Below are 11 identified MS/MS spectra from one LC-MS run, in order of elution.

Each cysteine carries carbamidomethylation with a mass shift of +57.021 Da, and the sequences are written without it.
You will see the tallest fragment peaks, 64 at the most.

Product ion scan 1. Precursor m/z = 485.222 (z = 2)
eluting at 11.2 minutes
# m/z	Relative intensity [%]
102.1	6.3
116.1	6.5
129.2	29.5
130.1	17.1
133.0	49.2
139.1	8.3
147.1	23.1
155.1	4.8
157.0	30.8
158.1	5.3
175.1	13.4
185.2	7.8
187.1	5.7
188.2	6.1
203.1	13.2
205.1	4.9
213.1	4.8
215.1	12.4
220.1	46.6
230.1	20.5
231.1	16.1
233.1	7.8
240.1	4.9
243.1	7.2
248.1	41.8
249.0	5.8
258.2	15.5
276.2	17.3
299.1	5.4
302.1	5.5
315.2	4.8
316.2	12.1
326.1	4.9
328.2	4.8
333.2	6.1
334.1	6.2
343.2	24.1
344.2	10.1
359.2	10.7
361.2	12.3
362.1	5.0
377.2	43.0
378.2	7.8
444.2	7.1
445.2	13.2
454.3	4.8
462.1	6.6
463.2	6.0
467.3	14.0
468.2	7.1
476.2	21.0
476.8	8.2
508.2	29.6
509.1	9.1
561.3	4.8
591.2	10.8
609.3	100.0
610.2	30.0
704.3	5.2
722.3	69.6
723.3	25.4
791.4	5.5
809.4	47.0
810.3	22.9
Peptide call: CSITMTEK
Estimated probability: 99%
Chemical formula: C38H68N10O15S2
Theoretical neutral mass: 968.4307 Da
Fragment matches: 129.2 y1-18; 133.0 a1; 147.1 y1; 220.1 a2; 230.1 b2-18; 248.1 b2; 258.2 y2-18; 276.2 y2; 333.2 a3; 343.2 b3-18; 359.2 y3-18; 361.2 b3; 377.2 y3; 378.2 y3 M+1; 444.2 b4-18; 462.1 b4; 476.2 prec-18^2; 508.2 y4; 509.1 y4 M+1; 609.3 y5; 610.2 y5 M+1; 704.3 y6-18; 722.3 y6; 723.3 y6 M+1; 791.4 y7-18; 809.4 y7; 810.3 y7 M+1

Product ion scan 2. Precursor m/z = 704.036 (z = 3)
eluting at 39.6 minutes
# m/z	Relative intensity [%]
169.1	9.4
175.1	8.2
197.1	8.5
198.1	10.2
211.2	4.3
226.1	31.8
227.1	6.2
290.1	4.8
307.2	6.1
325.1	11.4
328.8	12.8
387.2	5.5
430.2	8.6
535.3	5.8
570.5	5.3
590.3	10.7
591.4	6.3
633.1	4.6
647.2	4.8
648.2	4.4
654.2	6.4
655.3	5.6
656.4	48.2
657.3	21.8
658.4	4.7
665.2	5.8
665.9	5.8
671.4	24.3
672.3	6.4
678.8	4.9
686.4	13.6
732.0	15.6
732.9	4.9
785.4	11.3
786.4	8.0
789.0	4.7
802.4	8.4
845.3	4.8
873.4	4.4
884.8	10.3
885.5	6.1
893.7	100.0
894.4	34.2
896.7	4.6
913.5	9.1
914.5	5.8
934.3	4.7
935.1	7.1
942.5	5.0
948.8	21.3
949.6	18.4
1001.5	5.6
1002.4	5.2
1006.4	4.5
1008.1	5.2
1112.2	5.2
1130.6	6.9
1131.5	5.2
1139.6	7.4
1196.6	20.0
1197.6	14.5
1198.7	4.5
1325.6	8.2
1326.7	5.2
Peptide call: VPQPLLHEGPEQEPEAIAR
Estimated probability: 99%
Chemical formula: C93H148N26O30
Theoretical neutral mass: 2109.0855 Da
Fragment matches: 169.1 a2; 175.1 y1; 197.1 b2; 307.2 b3-18; 325.1 b3; 328.8 y6^2; 430.2 y4; 535.3 b5; 570.5 y10^2; 656.4 y6; 657.3 y6 M+1; 671.4 y18^3; 732.0 y13^2; 785.4 y7; 893.7 y16^2; 913.5 y8; 914.5 b8; 1139.6 y10; 1196.6 y11; 1325.6 y12 or b12

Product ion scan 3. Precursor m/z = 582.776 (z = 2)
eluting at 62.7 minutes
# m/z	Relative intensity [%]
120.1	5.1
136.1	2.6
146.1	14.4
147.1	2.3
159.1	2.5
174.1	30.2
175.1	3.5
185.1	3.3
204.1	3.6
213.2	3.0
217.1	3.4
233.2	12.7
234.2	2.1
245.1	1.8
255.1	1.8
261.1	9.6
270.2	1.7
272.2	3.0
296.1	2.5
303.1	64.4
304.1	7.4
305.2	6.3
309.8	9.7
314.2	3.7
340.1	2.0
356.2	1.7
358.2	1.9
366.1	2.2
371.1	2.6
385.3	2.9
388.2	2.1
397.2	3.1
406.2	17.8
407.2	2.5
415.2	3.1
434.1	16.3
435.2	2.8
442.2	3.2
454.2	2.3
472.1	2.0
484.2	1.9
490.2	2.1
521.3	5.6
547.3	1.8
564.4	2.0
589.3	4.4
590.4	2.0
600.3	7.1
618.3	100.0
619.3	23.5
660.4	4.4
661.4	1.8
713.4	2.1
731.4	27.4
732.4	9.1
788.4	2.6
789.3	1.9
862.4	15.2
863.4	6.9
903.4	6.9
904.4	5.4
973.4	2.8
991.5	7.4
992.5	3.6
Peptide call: AGSAM(ox)AIGGGGGSR
Estimated probability: 99%
Chemical formula: C44H77N17O18S
Theoretical neutral mass: 1163.5353 Da
Fragment matches: 245.1 y2-17; 358.2 y4-18; 406.2 a5; 415.2 y5-18; 434.1 b5; 435.2 b5 M+1; 472.1 y6-18; 490.2 y6; 600.3 b7-18; 618.3 b7; 619.3 b7 M+1; 660.4 y8; 661.4 y8 M+1; 713.4 y9-18; 731.4 y9; 732.4 b9; 789.3 b10; 903.4 b12

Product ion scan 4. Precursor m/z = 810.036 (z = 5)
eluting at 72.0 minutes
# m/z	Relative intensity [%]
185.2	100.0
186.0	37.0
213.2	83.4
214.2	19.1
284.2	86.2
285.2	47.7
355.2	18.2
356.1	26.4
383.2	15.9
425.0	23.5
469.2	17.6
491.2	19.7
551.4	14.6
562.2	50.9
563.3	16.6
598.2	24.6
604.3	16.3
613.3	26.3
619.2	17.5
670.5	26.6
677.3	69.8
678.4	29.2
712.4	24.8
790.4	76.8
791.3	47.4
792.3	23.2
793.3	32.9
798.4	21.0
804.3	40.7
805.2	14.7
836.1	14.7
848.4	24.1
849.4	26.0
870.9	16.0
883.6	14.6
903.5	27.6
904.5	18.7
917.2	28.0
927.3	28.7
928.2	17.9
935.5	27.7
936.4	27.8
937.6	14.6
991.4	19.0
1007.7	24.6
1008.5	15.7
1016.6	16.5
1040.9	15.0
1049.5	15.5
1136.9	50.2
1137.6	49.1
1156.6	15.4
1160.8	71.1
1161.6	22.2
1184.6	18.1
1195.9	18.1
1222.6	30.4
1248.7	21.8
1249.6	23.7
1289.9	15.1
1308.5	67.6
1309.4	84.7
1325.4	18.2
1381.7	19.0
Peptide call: VLAVNAAGESDPAHVPEPVLVKDRLEPPELILDANMAR
Estimated probability: 99%
Chemical formula: C178H293N49O56S
Theoretical neutral mass: 4045.1307 Da
Fragment matches: 185.2 a2; 213.2 b2; 284.2 b3; 355.2 a4; 383.2 b4; 491.2 y4; 551.4 b6-17; 562.2 y5; 563.3 y5 M+1; 670.5 y12^2; 677.3 y6; 790.4 y7; 791.3 y7 M+1; 903.5 y8; 904.5 y8 M+1; 927.3 y16^2 or b19^2; 1016.6 y9; 1136.9 y31^3; 1289.9 b25^2; 1308.5 y23^2

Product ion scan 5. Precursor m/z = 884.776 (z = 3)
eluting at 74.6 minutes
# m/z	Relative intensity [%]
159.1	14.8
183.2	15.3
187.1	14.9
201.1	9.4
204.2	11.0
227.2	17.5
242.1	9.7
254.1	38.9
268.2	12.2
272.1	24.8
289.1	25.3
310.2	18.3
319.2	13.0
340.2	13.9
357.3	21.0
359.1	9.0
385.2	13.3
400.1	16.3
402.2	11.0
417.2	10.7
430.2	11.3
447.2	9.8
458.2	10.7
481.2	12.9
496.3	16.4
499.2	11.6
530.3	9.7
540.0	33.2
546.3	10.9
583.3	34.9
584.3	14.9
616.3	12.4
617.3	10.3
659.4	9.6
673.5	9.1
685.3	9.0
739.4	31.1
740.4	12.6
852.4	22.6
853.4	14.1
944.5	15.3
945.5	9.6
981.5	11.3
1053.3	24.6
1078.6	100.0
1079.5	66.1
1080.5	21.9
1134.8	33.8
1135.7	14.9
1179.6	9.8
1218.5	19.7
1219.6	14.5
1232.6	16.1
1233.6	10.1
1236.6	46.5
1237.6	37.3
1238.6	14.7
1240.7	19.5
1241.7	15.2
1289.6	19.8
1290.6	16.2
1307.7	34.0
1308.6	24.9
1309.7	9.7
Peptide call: VSVGDSASLQCQLAGTPEIGVSWYK
Estimated probability: 99%
Chemical formula: C116H182N30O39S
Theoretical neutral mass: 2651.2901 Da
Fragment matches: 187.1 b2; 268.2 b3-18; 310.2 y2; 430.2 a5; 458.2 b5; 496.3 y3; 540.0 y9^2; 583.3 y4; 584.3 y4 M+1; 616.3 b7; 673.5 b13^2; 685.3 b8-18; 739.4 y6; 740.4 y6 M+1; 852.4 y7; 853.4 y7 M+1; 944.5 b10; 945.5 b10 M+1; 981.5 y8; 1078.6 y9; 1079.5 y9 M+1; 1179.6 y10; 1232.6 b12; 1236.6 y11; 1237.6 y11 M+1; 1289.6 y12-18; 1290.6 y12-18 M+1; 1307.7 y12; 1308.6 y12 M+1

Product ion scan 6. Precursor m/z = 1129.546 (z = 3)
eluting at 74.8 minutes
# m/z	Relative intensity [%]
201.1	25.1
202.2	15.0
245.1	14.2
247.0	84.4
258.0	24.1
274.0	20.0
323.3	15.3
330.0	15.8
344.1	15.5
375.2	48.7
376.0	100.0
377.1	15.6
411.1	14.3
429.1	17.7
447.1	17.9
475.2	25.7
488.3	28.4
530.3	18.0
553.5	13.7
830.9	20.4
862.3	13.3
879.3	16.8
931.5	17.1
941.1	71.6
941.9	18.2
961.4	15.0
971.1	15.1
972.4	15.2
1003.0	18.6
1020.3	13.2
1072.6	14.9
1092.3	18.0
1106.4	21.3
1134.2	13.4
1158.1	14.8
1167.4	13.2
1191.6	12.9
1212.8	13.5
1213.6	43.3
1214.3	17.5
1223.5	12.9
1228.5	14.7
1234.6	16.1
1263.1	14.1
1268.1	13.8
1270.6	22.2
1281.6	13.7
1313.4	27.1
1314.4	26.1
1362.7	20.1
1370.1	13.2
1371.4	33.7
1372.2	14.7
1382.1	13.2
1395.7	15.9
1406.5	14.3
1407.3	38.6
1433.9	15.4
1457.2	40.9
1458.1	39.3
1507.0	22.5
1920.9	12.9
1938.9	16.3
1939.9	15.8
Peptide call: MDEVTADSITLSWGPPKYDGGSSINNYIVEK
Estimated probability: 90%
Chemical formula: C149H228N36O52S
Theoretical neutral mass: 3385.6024 Da
Fragment matches: 247.0 b2; 258.0 y2-18; 375.2 y3; 376.0 b3; 377.1 b3 M+1; 447.1 a4; 475.2 b4; 488.3 y4; 879.3 y7; 941.1 y17^2; 1106.4 y20^2; 1213.6 y22^2; 1223.5 y11; 1313.4 y24^2; 1395.7 y13; 1406.5 y26^2; 1457.2 y27^2; 1920.9 y18-17

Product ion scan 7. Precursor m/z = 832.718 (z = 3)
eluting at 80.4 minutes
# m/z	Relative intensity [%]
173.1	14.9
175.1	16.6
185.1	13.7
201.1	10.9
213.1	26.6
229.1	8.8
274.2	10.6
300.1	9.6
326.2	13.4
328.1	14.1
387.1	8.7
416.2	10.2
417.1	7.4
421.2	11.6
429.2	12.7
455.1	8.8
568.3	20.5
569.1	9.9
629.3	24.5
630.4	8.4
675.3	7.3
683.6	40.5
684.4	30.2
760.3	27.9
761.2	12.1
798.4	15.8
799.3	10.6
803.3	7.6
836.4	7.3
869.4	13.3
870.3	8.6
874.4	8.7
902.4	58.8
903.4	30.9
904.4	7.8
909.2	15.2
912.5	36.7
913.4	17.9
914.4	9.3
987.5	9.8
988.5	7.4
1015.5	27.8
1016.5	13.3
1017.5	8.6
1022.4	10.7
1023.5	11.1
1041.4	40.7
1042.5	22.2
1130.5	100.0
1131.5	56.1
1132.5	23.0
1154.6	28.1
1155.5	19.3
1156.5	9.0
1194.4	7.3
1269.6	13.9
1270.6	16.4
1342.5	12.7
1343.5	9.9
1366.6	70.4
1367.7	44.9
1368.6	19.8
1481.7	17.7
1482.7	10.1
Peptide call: RDDLEMAALDPDLENDDFFVR
Estimated probability: 99%
Chemical formula: C107H162N28O39S
Theoretical neutral mass: 2495.1275 Da
Fragment matches: 175.1 y1; 274.2 y2; 387.1 b3; 416.2 b7^2; 421.2 y3; 568.3 y4; 569.1 y4 M+1; 629.3 b5; 630.4 b5 M+1; 683.6 y11^2 or y5; 760.3 b6; 761.2 b6 M+1; 798.4 y6; 803.3 a7; 869.4 y15^2; 874.4 a8; 902.4 b8; 903.4 b8 M+1; 912.5 y7; 913.4 y7 M+1; 987.5 a9; 1015.5 b9; 1016.5 b9 M+1; 1023.5 y8-18; 1041.4 y8; 1042.5 y8 M+1; 1130.5 b10; 1131.5 b10 M+1; 1154.6 y9; 1155.5 y9 M+1; 1269.6 y10; 1342.5 b12; 1343.5 b12 M+1; 1366.6 y11; 1367.7 y11 M+1; 1481.7 y12; 1482.7 y12 M+1

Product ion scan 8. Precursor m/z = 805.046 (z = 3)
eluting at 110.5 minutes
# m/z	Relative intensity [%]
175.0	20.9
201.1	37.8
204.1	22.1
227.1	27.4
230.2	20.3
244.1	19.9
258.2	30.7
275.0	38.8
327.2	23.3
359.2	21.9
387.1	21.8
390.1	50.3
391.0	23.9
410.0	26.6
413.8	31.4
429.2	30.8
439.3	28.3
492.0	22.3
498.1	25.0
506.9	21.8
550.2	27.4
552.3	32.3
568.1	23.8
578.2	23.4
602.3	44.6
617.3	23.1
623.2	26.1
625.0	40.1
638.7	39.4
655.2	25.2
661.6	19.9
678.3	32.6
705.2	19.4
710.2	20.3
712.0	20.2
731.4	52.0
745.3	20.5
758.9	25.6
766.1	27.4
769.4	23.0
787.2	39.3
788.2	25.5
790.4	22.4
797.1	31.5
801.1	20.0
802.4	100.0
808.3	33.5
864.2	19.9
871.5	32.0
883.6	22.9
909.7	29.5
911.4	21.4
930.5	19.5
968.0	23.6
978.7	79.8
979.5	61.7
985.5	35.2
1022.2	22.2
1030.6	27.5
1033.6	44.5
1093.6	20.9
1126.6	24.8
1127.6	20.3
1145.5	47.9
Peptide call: WAFFMASGPCLDDIAELVDAGK
Estimated probability: 99%
Chemical formula: C109H161N25O33S2
Theoretical neutral mass: 2412.1130 Da
Fragment matches: 204.1 y2; 275.0 y3; 387.1 b3-18; 390.1 y4; 552.3 b4; 602.3 y6; 710.2 y13^2; 731.4 y7; 787.2 y15^2; 802.4 y8; 1030.6 y10; 1145.5 y11

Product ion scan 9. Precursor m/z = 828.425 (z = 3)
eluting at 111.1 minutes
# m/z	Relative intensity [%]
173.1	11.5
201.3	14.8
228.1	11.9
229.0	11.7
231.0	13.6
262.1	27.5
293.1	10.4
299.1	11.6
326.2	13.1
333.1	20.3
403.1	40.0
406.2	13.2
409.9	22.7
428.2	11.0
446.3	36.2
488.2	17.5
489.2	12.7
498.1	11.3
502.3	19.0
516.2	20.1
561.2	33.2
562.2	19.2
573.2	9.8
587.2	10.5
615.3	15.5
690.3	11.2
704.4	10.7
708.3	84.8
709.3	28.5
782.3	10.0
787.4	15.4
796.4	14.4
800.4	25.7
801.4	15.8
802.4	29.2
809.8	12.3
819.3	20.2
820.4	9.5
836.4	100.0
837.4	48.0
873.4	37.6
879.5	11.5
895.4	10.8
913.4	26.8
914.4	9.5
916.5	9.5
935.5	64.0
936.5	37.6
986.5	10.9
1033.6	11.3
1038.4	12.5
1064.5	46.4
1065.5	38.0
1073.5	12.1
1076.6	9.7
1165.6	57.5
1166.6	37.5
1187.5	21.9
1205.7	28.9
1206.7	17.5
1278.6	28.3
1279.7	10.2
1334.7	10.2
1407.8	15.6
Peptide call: LSSDIVGQLYELTEVQFDLASR
Estimated probability: 99%
Chemical formula: C110H175N27O38
Theoretical neutral mass: 2482.2591 Da
Fragment matches: 173.1 a2; 262.1 y2; 333.1 y3; 403.1 b4; 428.2 y4-18; 446.3 y4; 488.2 a5; 498.1 b5-18; 516.2 b5; 561.2 y5; 615.3 b6; 690.3 y6-18; 704.4 y12^2; 708.3 y6; 709.3 y6 M+1; 782.3 b8-18; 800.4 b8; 801.4 b8 M+1; 819.3 y7-17; 820.4 y7-17 M+1; 836.4 y7; 837.4 y7 M+1; 879.5 b16-18^2; 895.4 b9-18; 913.4 b9; 914.4 b9 M+1; 935.5 y8; 936.5 y8 M+1; 1064.5 y9; 1065.5 y9 M+1; 1076.6 b10; 1165.6 y10; 1166.6 y10 M+1; 1187.5 b11-18; 1205.7 b11; 1206.7 b11 M+1; 1278.6 y11; 1279.7 y11 M+1; 1407.8 y12

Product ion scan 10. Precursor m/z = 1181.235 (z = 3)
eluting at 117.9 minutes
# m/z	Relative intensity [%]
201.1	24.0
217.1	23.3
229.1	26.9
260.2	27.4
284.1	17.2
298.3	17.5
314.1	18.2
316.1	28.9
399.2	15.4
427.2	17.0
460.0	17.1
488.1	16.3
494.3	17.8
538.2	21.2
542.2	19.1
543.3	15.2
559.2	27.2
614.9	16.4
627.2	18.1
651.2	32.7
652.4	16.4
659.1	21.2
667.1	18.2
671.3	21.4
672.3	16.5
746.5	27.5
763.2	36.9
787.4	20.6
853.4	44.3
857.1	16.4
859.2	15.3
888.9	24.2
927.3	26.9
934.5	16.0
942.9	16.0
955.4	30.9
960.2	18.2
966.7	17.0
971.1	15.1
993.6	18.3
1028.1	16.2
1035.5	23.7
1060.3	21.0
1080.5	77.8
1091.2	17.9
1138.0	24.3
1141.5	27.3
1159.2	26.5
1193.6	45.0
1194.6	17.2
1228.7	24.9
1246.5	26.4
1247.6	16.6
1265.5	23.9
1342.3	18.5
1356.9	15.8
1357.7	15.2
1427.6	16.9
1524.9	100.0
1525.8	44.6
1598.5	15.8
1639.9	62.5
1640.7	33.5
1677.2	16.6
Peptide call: DLSGDAEAADTISLDISEVDPAYLNLSDLYDIK
Estimated probability: 99%
Chemical formula: C154H241N35O60
Theoretical neutral mass: 3540.6883 Da
Fragment matches: 201.1 a2; 229.1 b2; 260.2 y2; 316.1 b3; 427.2 y7^2; 488.1 b5; 538.2 y4; 559.2 b6; 651.2 y5; 652.4 y5 M+1; 763.2 y13^2; 853.4 y7; 927.3 b10-18; 934.5 y16^2; 942.9 b19-18^2; 1080.5 y9; 1141.5 b12-18; 1193.6 y10; 1194.6 y10 M+1; 1246.5 b13; 1247.6 b13 M+1; 1356.9 y24^2; 1427.6 y12 or y26^2; 1524.9 y13; 1525.8 y13 M+1; 1639.9 y14; 1640.7 y14 M+1

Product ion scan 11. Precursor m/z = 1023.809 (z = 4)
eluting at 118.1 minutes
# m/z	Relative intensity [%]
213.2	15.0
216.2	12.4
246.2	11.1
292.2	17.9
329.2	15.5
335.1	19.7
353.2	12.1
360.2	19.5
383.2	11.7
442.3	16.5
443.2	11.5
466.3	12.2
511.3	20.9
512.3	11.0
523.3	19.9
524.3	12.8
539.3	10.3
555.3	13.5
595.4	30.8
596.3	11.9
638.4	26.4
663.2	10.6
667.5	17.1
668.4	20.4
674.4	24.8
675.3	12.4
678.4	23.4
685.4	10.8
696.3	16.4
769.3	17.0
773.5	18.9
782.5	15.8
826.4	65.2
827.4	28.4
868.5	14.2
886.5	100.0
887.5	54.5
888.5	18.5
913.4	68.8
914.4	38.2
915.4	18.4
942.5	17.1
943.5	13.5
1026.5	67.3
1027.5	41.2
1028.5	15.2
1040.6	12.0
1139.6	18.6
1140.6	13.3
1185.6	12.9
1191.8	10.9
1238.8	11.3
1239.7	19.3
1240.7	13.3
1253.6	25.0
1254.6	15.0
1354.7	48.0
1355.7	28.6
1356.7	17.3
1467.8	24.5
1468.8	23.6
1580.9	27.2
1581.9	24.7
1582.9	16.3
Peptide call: IVYKPVSVPGPTLETFVGADINTILITNLLSGMDYNVK
Estimated probability: 99%
Chemical formula: C188H303N43O56S
Theoretical neutral mass: 4091.1905 Da
Fragment matches: 213.2 b2; 246.2 y2; 360.2 y3; 523.3 y4; 638.4 y5; 769.3 y6; 826.4 y7; 827.4 y7 M+1; 868.5 b8-18; 886.5 b8; 887.5 b8 M+1; 913.4 y8; 914.4 y8 M+1; 1026.5 y9; 1027.5 y9 M+1; 1040.6 b10; 1139.6 y10; 1140.6 y10 M+1; 1238.8 b12; 1239.7 y35^3; 1253.6 y11; 1254.6 y11 M+1; 1354.7 y12; 1355.7 y12 M+1; 1467.8 y13; 1468.8 y13 M+1; 1580.9 y14

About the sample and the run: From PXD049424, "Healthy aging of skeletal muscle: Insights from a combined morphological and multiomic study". Sample organism: Homo sapiens. Cryosections lysed in SDS buffer with sonication, reduced (TCEP), alkylated (IAA), S-Trap trypsin digestion; nano-LC C18 120 min gradient, DIA acquisition on Orbitrap with iRT standards; MaxQuant library-based LFQ. Experimental condition: material: skeletal muscle biopsy; clinical group: healthy (no neuromuscular disorder); extract: whole tissue protein lysate, tryptic digest. Peptides were produced with trypsin as the protease. Setup: Orbitrap Fusion Lumos, HCD. MS2 resolution: low (0.5 m/z tolerance).